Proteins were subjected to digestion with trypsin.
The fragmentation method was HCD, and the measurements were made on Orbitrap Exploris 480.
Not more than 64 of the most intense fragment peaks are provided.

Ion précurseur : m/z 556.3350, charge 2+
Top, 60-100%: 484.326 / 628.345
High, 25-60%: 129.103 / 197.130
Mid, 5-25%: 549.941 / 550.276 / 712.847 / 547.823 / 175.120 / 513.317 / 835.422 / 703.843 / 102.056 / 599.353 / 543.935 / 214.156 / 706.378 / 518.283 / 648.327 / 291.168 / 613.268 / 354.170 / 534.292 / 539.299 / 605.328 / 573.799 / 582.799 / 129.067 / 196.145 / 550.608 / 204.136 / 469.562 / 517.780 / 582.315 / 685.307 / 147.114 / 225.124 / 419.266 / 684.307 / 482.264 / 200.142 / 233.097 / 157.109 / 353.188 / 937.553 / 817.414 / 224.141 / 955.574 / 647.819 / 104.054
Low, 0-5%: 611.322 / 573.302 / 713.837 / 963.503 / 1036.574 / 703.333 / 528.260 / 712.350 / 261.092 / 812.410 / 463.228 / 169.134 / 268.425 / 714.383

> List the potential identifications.
RIKDDPVLR
Est. probability: 99%
Lower-ranked matches: none

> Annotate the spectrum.
484.33: y4, 628.35: b5, 547.82: prec-NH3++, 175.12: y1, 513.32: b4, 599.35: y5, 157.11: y1-H2O, 937.55: b8, 611.32: b5-NH3, 714.38: y6
Apparently also in the isolation window: QIEMEAKETADKSGK (3+, m/z 555.61): 147.11: y1, 204.14: y2, 291.17: y3, 419.27: y4, 534.29: y5, 605.33: y6, 706.38: y7, 835.42: y8